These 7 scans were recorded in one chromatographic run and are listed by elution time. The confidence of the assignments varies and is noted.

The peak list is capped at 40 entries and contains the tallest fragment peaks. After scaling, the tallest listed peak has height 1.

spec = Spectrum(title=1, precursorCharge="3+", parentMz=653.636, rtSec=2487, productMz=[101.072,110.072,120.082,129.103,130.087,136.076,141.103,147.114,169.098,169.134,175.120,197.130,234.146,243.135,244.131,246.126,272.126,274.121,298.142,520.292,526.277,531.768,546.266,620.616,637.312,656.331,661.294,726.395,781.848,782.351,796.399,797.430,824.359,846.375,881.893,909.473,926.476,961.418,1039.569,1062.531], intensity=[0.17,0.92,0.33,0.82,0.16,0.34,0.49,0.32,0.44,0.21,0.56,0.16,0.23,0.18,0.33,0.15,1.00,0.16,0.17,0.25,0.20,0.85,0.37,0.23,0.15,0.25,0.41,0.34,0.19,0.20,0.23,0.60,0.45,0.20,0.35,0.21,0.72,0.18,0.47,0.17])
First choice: VPAEGSDITQHYDGEANR, probability 0.90
Formula: C81H123N25O32 | Source protein: Carnitine O-acetyltransferase, mitochondrial (CAT2, Q5AMQ5) | Protein positions: 193-210
Peaks accounted for: 175.120: y(1); 546.266: y(5); 661.294: y(6); 824.359: y(7); 961.418: y(8); 781.848: y(14)^2+; 846.375: y(15)^2+; 881.893: y(16)^2+; 620.616: y(17)^3+; 197.130: b(2); 169.134: a(2); 298.142: internal PAE; 101.072: imm(Q); 110.072: imm(H); 136.076: imm(Y); 782.351: y(14)^2+ M+1

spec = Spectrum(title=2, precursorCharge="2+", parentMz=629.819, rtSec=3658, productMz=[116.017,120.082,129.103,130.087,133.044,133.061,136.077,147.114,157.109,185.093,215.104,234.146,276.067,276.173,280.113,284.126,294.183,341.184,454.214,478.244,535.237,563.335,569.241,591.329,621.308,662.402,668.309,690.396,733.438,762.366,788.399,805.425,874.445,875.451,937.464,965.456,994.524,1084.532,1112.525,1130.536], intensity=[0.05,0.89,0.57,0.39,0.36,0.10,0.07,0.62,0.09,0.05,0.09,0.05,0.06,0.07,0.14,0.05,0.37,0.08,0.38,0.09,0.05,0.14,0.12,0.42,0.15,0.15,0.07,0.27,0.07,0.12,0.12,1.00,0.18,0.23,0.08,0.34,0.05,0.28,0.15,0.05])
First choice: RYTGIVDC[+57.0215]FK, probability 0.99
Formula: C56H87N15O16S | Source protein: ADP/ATP translocase (PET9, Q5A516) | Protein positions: 49-58
Peaks accounted for: 147.114: y(1); 294.183: y(2); 454.214: y(3); 569.241: y(4); 668.309: y(5); 478.244: b(4); 591.329: b(5); 690.396: b(6); 805.425: b(7); 965.456: b(8); 1112.525: b(9); 129.103: y(1)-H2O; 130.087: y(1)-NH3; 276.173: y(2)-H2O; 788.399: b(7)-NH3; 563.335: a(5); 662.402: a(6); 937.464: a(8); 1084.532: a(9); 621.308: precursor-NH3^2+; 215.104: internal VD; 276.067: internal DC[+57.0215]; 120.082: imm(F); 133.044: imm(C(cam)); 136.077: imm(Y)

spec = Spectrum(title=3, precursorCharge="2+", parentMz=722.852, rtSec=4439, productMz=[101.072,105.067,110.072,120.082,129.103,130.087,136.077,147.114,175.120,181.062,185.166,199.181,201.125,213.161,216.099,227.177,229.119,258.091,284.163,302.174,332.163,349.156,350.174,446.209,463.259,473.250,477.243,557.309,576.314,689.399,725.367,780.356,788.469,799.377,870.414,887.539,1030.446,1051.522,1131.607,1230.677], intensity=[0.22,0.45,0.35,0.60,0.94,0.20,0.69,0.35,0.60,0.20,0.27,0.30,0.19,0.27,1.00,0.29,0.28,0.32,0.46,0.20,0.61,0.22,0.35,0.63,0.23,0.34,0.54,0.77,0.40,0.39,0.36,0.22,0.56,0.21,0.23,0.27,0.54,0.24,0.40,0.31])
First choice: STLIC[+57.0215]AYYPSNR, probability 0.98
Formula: C63H97N17O20S | Source protein: Proline--tRNA ligase, cytoplasmic (PRS, P78600) | Protein positions: 266-277
Peaks accounted for: 175.120: y(1); 473.250: y(4); 799.377: y(6); 870.414: y(7); 1030.446: y(8); 302.174: b(3); 284.163: b(3)-H2O; 136.077: imm(Y)
Looks chimeric with: SQVDEVVLVGGSTR (2+, m/z 723.39): 216.099: b(2); 477.243: y(5); 576.314: y(6); 689.399: y(7); 788.469: y(8); 887.539: y(9); 1131.607: y(11); 1230.677: y(12)

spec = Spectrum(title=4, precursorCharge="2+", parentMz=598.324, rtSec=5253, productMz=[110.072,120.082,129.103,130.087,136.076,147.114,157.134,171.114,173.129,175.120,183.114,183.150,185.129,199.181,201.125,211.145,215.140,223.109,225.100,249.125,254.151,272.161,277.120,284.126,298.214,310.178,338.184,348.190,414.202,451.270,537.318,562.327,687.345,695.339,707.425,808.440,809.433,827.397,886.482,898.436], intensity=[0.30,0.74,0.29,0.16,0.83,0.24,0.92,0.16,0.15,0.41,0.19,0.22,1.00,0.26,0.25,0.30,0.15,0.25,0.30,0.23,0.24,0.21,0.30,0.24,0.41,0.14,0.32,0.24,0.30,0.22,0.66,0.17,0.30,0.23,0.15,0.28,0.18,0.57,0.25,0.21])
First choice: ALLAPADSFYK, probability 0.99
Formula: C57H86N12O16 | Source protein: Protein transport protein SEC24 (SEC24, Q5AQ76) | Protein positions: 468-478
Peaks accounted for: 147.114: y(1); 310.178: y(2); 827.397: y(7); 414.202: y(7)^2+; 898.436: y(8); 185.129: b(2); 298.214: b(3); 129.103: y(1)-H2O; 130.087: y(1)-NH3; 157.134: a(2); 284.126: internal PAD; 120.082: imm(F); 136.076: imm(Y)
Looks chimeric with: SHLLVQSPTGLVTISGGK (3+, m/z 598.68): 225.100: b(2); 338.184: b(3); 348.190: y(4); 451.270: b(4); 562.327: y(6)

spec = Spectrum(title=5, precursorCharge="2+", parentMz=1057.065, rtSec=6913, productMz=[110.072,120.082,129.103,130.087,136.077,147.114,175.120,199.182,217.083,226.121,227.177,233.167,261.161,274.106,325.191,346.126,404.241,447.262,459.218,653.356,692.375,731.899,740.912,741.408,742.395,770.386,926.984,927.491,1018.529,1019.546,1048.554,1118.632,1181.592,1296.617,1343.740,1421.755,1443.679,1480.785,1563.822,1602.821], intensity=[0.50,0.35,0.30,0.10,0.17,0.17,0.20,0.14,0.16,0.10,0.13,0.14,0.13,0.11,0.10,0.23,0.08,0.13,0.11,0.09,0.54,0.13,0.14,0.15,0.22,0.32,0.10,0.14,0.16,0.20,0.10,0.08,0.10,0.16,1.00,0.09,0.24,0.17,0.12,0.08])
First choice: FISEGVHPQVIVDGFEIAR, probability 0.90
Formula: C97H149N25O28 | Source protein: T-complex protein 1 subunit zeta (CCT6, A0A1D8PMN9) | Protein positions: 110-128
Peaks accounted for: 175.120: y(1); 692.375: y(6); 1118.632: y(10); 1343.740: y(12); 1480.785: y(13); 926.984: y(17)^2+; 261.161: b(2); 770.386: b(7); 1421.755: b(13); 731.899: y(13)-H2O^2+; 233.167: a(2); 742.395: a(7); 1048.554: precursor-NH3^2+; 217.083: internal SE; 226.121: internal PQ; 274.106: internal SEG; 110.072: imm(H); 120.082: imm(F); 927.491: y(17)^2+ M+1
Looks chimeric with: LLSEEVFDYSQDQLTQAK (2+, m/z 1057.52): 147.114: y(1); 227.177: b(2); 447.262: y(4); 1181.592: y(10); 1296.617: y(11); 1443.679: y(12)

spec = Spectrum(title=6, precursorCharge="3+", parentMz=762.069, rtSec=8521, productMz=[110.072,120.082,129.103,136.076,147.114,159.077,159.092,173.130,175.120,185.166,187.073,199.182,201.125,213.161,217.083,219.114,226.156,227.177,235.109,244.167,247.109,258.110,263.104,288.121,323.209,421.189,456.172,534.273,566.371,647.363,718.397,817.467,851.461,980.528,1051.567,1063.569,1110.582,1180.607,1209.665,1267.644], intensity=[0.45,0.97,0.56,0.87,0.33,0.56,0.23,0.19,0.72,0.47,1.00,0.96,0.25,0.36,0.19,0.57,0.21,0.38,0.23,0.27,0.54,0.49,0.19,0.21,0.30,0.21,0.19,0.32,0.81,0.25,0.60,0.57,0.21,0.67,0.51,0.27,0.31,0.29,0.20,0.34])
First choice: IIFDELC[+57.0215]ALVDSNVEPPKPK, probability 0.90
Formula: C103H166N24O32S
Peaks accounted for: 147.114: y(1); 244.167: y(2); 566.371: y(5); 1110.582: y(10); 1209.665: y(11); 227.177: b(2); 129.103: y(1)-H2O; 226.156: y(2)-H2O; 199.182: a(2); 323.209: internal PPK; 120.082: imm(F)
Looks chimeric with: DAASEAYVAILMDR (2+, m/z 762.87): 175.120: y(1); 187.073: b(2); 258.110: b(3); 421.189: y(3); 534.273: y(4); 647.363: y(5); 718.397: y(6); 817.467: y(7); 980.528: y(8); 1051.567: y(9); 1180.607: y(10); 1267.644: y(11)

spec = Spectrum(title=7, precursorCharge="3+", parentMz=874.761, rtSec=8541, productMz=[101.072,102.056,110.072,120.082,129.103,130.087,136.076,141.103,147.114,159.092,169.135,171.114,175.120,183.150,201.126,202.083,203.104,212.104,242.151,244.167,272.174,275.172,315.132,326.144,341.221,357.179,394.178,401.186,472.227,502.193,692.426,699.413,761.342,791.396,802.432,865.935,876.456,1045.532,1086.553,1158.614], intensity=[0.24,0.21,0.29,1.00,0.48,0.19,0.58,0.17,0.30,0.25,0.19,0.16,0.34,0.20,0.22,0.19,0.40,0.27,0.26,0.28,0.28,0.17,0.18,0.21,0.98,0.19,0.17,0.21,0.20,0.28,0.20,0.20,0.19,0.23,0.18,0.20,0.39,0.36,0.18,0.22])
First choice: NSSYFVDWIPNNVQTAVC[+57.0215]SVPPK, probability 0.60
Peaks accounted for: 147.114: y(1); 244.167: y(2); 341.221: y(3); 171.114: y(3)^2+; 202.083: b(2); 129.103: y(1)-H2O; 130.087: y(1)-NH3; 401.186: internal VDW; 101.072: imm(Q); 120.082: imm(F); 136.076: imm(Y); 159.092: imm(W)
Looks chimeric with: QGEFGALGWADDLIQK (2+, m/z 874.45): 275.172: y(2); 315.132: b(3); 802.432: y(7); 1045.532: y(9); 1158.614: y(10)

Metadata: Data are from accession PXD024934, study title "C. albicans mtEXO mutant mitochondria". The sample was obtained from Candida albicans. Recorded for this sample: material: isolated mitochondria; extract: FASP trypsin digest. Proteolysis was carried out with trypsin. Instrument: LTQ Orbitrap Elite; fragmentation: HCD.